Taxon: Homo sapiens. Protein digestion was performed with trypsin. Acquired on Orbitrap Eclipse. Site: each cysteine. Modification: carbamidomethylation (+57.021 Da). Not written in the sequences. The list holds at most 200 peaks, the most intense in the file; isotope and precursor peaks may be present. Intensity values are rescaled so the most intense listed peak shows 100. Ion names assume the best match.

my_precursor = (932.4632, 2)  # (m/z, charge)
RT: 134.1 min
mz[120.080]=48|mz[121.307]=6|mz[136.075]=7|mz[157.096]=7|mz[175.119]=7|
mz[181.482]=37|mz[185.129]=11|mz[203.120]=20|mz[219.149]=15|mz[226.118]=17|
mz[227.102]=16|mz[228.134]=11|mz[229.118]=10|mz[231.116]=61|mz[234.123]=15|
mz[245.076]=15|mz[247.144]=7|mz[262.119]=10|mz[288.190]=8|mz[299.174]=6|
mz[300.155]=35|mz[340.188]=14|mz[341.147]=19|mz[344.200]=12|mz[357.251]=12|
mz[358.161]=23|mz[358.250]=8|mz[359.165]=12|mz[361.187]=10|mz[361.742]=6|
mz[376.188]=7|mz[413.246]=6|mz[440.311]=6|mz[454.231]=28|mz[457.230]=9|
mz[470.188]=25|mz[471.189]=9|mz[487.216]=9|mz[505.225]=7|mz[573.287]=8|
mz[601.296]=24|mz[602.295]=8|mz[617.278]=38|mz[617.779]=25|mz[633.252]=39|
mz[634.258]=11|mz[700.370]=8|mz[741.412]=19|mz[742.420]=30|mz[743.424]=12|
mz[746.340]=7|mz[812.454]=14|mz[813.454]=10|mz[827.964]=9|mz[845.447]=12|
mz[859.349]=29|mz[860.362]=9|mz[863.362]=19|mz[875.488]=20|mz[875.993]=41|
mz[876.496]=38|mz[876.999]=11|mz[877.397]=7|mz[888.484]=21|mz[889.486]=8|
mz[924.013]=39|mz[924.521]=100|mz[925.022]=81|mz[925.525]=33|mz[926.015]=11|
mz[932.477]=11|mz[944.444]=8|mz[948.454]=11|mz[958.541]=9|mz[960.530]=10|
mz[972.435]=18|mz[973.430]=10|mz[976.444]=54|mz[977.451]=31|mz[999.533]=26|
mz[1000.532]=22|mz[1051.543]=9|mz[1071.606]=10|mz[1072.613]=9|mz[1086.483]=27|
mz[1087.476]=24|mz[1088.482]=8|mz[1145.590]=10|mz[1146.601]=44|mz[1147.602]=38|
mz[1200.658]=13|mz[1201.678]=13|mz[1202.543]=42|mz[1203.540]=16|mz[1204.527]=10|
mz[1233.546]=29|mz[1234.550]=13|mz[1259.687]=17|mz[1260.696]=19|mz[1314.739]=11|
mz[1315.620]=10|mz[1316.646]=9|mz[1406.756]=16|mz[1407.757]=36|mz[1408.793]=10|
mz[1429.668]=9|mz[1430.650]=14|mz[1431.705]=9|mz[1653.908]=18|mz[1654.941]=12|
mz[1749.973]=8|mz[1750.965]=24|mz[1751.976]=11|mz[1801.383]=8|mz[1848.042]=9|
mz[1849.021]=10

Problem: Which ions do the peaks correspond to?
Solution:
ion	m/z
b2	231.116
b8	976.444
F immonium	120.080
b10	1202.543
b8 isotope	977.451
y8	888.484
a2	203.120
b10 isotope	1203.540
b3	344.200
a8	948.454
b11	1315.620
y9	1051.543
b12	1429.668
y3	288.190
y8 isotope	889.486
Y immonium	136.075

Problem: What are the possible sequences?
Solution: VMIPQDEYPEINFVGL, almost certain, 99%

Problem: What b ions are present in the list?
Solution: b2, b3, b8, b10, b11 and b12.

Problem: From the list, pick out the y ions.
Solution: y3, y8 and y9.

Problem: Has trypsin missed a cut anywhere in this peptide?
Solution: No missed cleavages.